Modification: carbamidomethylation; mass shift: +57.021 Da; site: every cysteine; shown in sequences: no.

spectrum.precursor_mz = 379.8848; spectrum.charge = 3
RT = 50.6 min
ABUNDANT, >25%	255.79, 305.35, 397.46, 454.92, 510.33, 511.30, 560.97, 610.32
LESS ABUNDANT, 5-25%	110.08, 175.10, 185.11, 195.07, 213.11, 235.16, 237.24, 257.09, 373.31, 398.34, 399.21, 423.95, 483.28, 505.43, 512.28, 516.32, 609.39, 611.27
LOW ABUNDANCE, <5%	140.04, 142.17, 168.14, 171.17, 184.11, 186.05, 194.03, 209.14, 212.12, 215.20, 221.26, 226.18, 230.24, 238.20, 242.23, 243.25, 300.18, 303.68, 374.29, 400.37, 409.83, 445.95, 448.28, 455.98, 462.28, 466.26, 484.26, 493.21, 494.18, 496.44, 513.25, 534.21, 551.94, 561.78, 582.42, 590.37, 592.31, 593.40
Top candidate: QTDAIVHVVR
Confidence: almost certain
Close rivals: -
Formula: C49H84N16O15 | Error: +2.1 ppm | Protein's organism: Bdellovibrio bacteriovorus | Neutral mass: 1136.633 Da | Order not fixed by the main ion series: A4-I5
Assignments: imm(H) 110.08 | y1 175.10 | b2-H2O 212.12 | b2-NH3 213.11 | y4²⁺ 255.79 | y5²⁺ 305.35 | y3 373.31 | y7²⁺ 397.46 | b4-NH3 399.21 | b4-NH3+i 400.37 | b8-H2O²⁺ 423.95 | y8²⁺ 454.92 | y9²⁺ 505.43 | y4 510.33 | y5 609.39

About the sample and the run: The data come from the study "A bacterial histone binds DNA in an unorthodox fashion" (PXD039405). Sample details: organism: Bdellovibrio bacteriovorus; material: cells; extract: sucrose gradient top fraction (soluble cytosolic proteins); method: LTQ Orbitrap Velos, CID, 120 min stepped gradient. Proteolysis: trypsin. For these spectra the fragmentation method was CID. Low-resolution MS/MS; allow 0.5 m/z on fragment masses.